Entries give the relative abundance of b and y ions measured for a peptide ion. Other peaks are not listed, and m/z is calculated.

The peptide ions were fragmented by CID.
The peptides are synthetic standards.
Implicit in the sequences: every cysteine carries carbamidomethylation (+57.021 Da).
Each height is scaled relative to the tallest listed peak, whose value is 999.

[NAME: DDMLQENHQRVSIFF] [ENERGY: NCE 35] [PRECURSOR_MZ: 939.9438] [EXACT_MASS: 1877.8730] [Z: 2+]
peak_mz|Rel. Int.|annotation
857.404|999|b14²⁺
727.328|595|b12²⁺
783.870|537|b13²⁺
882.430|341|y14²⁺
683.812|289|b11²⁺
634.278|245|b10²⁺
896.499|220|y7
768.440|177|y6
603.244|116|b5
759.397|62|y12²⁺
612.339|60|y5
732.287|54|b6
362.102|46|b3
475.186|33|b4
846.330|31|b7
313.155|29|y2
702.855|27|y11²⁺
638.825|21|y10²⁺
426.239|15|y3
513.271|14|y4
492.198|12|b8²⁺
556.227|11|b9²⁺
574.304|9|y9²⁺
517.283|8|y8²⁺
END

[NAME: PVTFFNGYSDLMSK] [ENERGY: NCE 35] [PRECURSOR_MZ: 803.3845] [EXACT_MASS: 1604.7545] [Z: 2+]
peak_mz|Rel. Int.|annotation
1161.525|999|y10
1409.641|893|y12
1014.456|883|y9
900.413|742|y8
680.328|521|y6
1308.593|422|y11
843.392|339|y7
705.324|326|y12²⁺
706.356|309|b6
478.269|262|y4
1128.500|256|b10
593.296|220|y5
592.313|200|b5
298.176|200|b3
1241.584|140|b11
445.245|138|b4
763.377|137|b7
1372.624|132|b12
365.185|126|y3
926.441|115|b8
754.858|90|y13²⁺
1459.656|77|b13
581.266|68|y10²⁺
1013.473|62|b9
234.145|60|y2
1508.709|38|y13
507.732|17|y9²⁺
422.199|11|y7²⁺
END

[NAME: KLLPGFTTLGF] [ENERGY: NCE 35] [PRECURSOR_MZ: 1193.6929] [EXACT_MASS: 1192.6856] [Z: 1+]
peak_mz|Rel. Int.|annotation
839.430|999|y8
971.592|682|b9
952.514|272|y9
1028.614|272|b10
858.508|158|b8
656.413|124|b6
757.461|97|b7
1065.598|29|y10
509.345|13|b5
538.287|12|y5
685.356|11|y6
742.377|6|y7
452.323|6|b4
355.270|4|b3
437.239|2|y4
336.192|1|y3
END

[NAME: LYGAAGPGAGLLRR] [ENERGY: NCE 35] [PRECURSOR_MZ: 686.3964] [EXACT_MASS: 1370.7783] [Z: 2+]
peak_mz|Rel. Int.|annotation
1197.674|999|b13
548.323|791|y12²⁺
629.854|639|y13²⁺
630.325|639|b7
334.176|398|b3
476.250|378|b5
420.264|360|y8²⁺
448.775|343|y9²⁺
484.293|305|y10²⁺
519.812|248|y11²⁺
896.542|246|y9
839.521|229|y8
277.155|221|b2
614.410|130|y5
557.388|129|y4
967.580|126|y10
405.213|125|b4
742.468|109|y7
533.272|96|b6
1095.638|96|y12
758.383|67|b9
444.304|61|y3
928.489|59|b11
1038.617|53|y11
371.738|36|y7²⁺
1041.573|25|b12
599.341|23|b13²⁺
331.220|21|y2
815.405|14|b10
END

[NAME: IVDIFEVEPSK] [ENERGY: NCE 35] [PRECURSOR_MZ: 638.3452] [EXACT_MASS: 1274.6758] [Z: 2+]
peak_mz|Rel. Int.|annotation
1063.531|999|y9
835.420|913|y7
460.240|396|y4
816.450|329|b7
945.493|316|b8
688.351|315|y6
331.198|300|y3
328.187|267|b3
441.271|191|b4
559.309|177|y5
948.504|154|y8
588.339|154|b5
717.382|142|b6
213.160|134|b2
1162.599|37|y10
1129.578|30|b10
234.145|19|y2
581.803|13|y10²⁺
532.269|10|y9²⁺
1042.546|9|b9
418.213|3|y7²⁺
END

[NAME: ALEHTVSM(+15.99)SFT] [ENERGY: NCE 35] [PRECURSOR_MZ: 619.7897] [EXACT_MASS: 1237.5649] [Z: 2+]
peak_mz|Rel. Int.|annotation
560.261|999|b10²⁺
972.445|253|b9
885.413|234|b8
588.233|227|y5
486.726|189|b9²⁺
651.346|176|b6
1119.514|82|b10
738.378|61|b7
501.201|48|y4
354.166|43|y3
267.134|37|y2
443.210|21|b8²⁺
451.230|20|b4
1054.451|19|y9
788.349|13|y7
687.302|10|y6
584.271|8|y10²⁺
925.408|6|y8
185.128|4|b2
314.171|2|b3
1167.535|1|y10
END

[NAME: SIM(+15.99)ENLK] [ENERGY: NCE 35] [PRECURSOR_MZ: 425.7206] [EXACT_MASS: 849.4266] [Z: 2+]
peak_mz|Rel. Int.|annotation
591.244|999|b5
650.318|546|y5
260.197|216|y2
348.159|155|b3
201.123|122|b2
704.328|97|b6
147.113|89|y1
374.240|74|y3
382.205|74|y6²⁺
503.282|70|y4
325.663|66|y5²⁺
477.201|23|b4
252.145|16|y4²⁺
763.402|6|y6
END

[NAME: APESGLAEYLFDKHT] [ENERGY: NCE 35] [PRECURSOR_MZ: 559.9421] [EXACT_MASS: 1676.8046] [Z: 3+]
peak_mz|Rel. Int.|annotation
755.357|999|b8
755.365|999|y13²⁺
690.843|453|y12²⁺
647.315|444|y5
647.327|444|y11²⁺
526.756|232|y8²⁺
803.891|188|y14²⁺
385.172|85|b4
385.219|85|y3
918.420|73|b9
618.817|73|y10²⁺
500.246|71|y4
760.399|67|y6
779.880|57|b14²⁺
298.140|53|b3
169.097|46|b2
562.275|46|y9²⁺
257.124|43|y2
923.462|33|y7
324.161|31|y5²⁺
1031.504|30|b10
193.113|29|y3²⁺
1293.600|22|b12
1293.647|22|y11
626.314|17|b7
442.193|13|b5
1123.542|9|y9
1052.505|8|y8
711.351|6|b13²⁺
250.627|3|y4²⁺
1178.573|2|b11
1421.695|2|b13
1380.679|1|y12
1236.626|1|y10
555.277|1|b6
END

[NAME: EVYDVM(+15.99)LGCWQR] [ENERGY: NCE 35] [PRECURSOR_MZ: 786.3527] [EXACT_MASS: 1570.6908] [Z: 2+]
peak_mz|Rel. Int.|annotation
706.309|999|y5
672.297|748|y10²⁺
966.428|718|y7
819.393|478|y6
489.257|451|y3
866.396|390|b7
649.287|336|y4
753.312|233|b6
1180.524|210|y9
606.277|206|b5
1065.497|184|y8
923.418|147|b8
1083.448|130|b9
507.209|117|b4
1397.586|105|b11
590.766|83|y9²⁺
1269.528|82|b10
303.178|77|y2
1343.587|66|y10
533.252|54|y8²⁺
721.831|49|y11²⁺
392.182|18|b3
229.118|13|b2
1442.656|10|y11
483.718|5|y7²⁺
410.200|2|y6²⁺
END

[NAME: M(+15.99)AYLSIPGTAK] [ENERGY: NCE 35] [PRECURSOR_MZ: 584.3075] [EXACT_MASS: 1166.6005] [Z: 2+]
peak_mz|Rel. Int.|annotation
673.388|999|y7
786.472|996|y8
473.272|991|y5
382.143|771|b3
949.535|486|y9
495.227|329|b4
950.465|284|b9
219.080|235|b2
695.343|189|b6
475.271|32|y9²⁺
1020.572|32|y10
376.219|29|y4
1021.502|28|b10
319.198|22|y3
586.356|21|y6
792.396|8|b7
510.790|4|y10²⁺
849.417|4|b8
393.740|2|y8²⁺
337.198|2|y7²⁺
237.140|1|y5²⁺
293.682|1|y6²⁺
582.259|1|b5
END